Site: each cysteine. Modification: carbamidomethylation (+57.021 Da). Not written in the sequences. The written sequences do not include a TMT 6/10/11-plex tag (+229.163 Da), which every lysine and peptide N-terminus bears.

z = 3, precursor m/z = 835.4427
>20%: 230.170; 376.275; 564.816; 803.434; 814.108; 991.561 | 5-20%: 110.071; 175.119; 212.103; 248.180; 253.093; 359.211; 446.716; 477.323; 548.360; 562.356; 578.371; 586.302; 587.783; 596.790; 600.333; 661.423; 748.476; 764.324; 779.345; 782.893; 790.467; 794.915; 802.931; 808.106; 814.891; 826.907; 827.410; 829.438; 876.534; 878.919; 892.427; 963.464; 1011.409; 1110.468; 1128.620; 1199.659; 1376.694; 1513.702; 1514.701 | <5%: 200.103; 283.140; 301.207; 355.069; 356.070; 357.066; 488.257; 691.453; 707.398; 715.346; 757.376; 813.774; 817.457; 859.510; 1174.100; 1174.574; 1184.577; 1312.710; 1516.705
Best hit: ASM[Oxidation]DEIAQTIAHDQGLTTK
Assignment confidence: 99%
Also possible: nothing close
Formula: C100[13C]8H180N26[15N]2O37S; Precursor mass error: +2.7 ppm; Backbone bonds with an ion: 14 of 18; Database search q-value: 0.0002; Precursor neutral mass: 2503.306 Da; Residues whose order the peaks leave open: S2-E5, T9-I10
Interpreted peaks: 376.275 -> y1 | 477.323 -> y2 | 578.371 -> y3 | 691.453 -> y4 | 748.476 -> y5 | 876.534 -> y6 | 991.561 -> y7 | 1128.620 -> y8 | 564.816 -> y8 2+ | 1199.659 -> y9 | 600.333 -> y9 2+ | 707.398 -> y11 2+ | 301.207 -> b1 | 779.345 -> b5 | 892.427 -> b6 | 963.464 -> b7 | 1376.694 -> b11 | 757.376 -> b12 2+ | 814.891 -> b13 2+ | 878.919 -> b14 2+ | 859.510 -> y6-NH3 | 586.302 -> b4-CH4SO | 715.346 -> b5-CH4SO | 814.108 -> parent-CH4SO 3+ | 829.438 -> parent-H2O 3+ | 110.071 -> imm(H) | 230.170 -> intact tag

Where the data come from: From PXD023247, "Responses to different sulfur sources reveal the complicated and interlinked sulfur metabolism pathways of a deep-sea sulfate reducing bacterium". Sample origin: Oceanidesulfovibrio marinus. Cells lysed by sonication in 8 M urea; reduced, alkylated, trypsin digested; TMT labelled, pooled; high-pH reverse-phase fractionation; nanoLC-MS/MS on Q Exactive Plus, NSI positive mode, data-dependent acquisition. Conditions of this sample: run type: fraction series; strain: CS1; material: cells. The protease here was trypsin. For these measurements the instrument was Q Exactive Plus and fragmentation was done by HCD.